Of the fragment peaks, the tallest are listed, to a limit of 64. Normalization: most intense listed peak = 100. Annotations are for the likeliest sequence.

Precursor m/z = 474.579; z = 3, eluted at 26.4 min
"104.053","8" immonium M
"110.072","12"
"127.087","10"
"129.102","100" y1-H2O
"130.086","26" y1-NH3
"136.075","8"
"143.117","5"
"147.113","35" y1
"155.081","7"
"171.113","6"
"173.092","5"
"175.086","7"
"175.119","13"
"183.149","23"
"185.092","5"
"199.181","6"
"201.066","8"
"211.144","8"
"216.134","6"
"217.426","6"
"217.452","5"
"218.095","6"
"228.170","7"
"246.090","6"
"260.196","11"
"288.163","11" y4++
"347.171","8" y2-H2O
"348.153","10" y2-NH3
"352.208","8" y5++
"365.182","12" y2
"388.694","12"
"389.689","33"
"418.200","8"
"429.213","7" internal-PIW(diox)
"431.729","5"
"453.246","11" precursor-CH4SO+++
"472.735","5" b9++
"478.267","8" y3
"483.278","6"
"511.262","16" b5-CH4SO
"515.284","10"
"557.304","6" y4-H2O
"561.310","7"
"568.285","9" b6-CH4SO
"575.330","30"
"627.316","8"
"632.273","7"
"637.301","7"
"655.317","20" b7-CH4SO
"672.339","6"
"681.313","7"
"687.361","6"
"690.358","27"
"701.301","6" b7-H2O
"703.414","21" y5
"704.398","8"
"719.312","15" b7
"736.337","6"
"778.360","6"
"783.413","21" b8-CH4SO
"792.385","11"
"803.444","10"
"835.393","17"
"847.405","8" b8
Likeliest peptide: GM(ox)RVDGSKPIW(diox)K 0.90
Mods: oxidation on M2 and dioxidation on W11
Molecular formula: C61H100N18O19S
Monoisotopic mass: 1420.7133 Da
Matched intensity: 48%
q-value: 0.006
Measured neutral mass: 1420.715 Da
Residues whose order the peaks leave open: G1-S7

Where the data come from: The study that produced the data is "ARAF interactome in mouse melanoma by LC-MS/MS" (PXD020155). Species sampled: Mus musculus. Sample details: strain: NRAS-mutated mouse melanoma cells; material: cultured melanoma cells; medium: HAM F-12 with 10% fetal bovine serum; extract: anti-ARAF immunoprecipitation, on-bead tryptic digest. The peptides result from digestion with trypsin. Fragmentation was carried out by HCD, with Q Exactive HF-X as the instrument.